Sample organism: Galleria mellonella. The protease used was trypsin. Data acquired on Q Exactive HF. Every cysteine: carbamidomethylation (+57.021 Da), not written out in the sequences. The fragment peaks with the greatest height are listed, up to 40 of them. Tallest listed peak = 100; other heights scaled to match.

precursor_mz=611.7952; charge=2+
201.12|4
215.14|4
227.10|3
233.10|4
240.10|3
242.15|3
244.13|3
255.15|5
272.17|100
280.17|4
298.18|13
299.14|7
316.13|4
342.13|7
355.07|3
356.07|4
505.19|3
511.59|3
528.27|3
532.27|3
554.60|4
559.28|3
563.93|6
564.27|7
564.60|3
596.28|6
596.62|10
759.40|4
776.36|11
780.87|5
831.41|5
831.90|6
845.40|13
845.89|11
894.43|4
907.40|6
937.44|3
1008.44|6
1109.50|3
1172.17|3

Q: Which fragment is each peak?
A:
y2 +PR 272.17
y6 776.36
y7 +M 907.40
y8 +T 1008.44
y9 +T 1109.50
b2 +IT 215.14
y2-NH3 255.15
b3-H2O 298.18
internal PE 227.10
internal TM 233.10
internal PED 342.13
internal YPED 505.19

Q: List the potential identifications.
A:
#1 ITTMYPEDPR [99%]